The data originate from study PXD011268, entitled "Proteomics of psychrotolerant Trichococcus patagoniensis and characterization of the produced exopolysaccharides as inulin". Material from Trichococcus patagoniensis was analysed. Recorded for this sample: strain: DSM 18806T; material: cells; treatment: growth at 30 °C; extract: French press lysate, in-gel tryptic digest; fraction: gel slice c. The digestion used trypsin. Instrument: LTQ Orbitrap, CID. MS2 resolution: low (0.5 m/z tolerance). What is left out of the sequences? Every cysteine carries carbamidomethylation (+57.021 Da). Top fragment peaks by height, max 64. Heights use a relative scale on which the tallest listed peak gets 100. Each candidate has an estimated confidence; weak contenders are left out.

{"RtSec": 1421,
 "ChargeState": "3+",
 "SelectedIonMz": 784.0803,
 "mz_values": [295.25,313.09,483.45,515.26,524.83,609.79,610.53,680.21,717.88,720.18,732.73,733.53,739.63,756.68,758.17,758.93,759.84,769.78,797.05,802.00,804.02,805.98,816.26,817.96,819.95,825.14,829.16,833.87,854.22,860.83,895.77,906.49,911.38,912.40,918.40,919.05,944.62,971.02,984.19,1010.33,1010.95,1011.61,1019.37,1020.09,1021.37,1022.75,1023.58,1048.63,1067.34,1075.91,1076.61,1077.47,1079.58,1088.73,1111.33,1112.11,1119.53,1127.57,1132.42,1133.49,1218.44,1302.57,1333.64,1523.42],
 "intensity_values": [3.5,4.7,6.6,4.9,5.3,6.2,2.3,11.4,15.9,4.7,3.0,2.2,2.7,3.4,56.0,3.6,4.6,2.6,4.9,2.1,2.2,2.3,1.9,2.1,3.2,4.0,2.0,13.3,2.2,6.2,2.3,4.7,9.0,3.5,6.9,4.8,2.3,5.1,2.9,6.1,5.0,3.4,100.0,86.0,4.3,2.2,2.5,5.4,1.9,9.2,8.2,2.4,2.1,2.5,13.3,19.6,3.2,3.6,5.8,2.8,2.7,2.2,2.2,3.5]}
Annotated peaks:
* 515.26 = y4
* 911.38 = y8
* 1048.63 = y9
* 524.83 = y9++
* 1119.53 = y10
* 1218.44 = y11
* 609.79 = y11++
* 1333.64 = y12
* 825.14 = y15++
* 906.49 = y16++
* 971.02 = y17++
* 1019.37 = y18++
* 680.21 = y18+++
* 1075.91 = y19++
* 717.88 = y19+++
* 1111.33 = y20++
* 313.09 = b3
* 1132.42 = b10
* 1302.57 = b12
* 860.83 = b16++
* 918.40 = b17++
* 1088.73 = b20++
* 295.25 = b3-H2O
* 912.40 = y8 isotope
* 1133.49 = b10 isotope
Proposed sequence: KAIPEYTTIDVAHGHSDQVIR (0.99)
Modifications: none
Calculated mass: 2349.2077 Da
Mass error: +4.8 ppm
Intensity explained: 45%
Bond coverage: 14 of 20
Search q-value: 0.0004
Protein match: GMP reductase (guaC, A0A2T5IK28)
Protein's organism: Trichococcus patagoniensis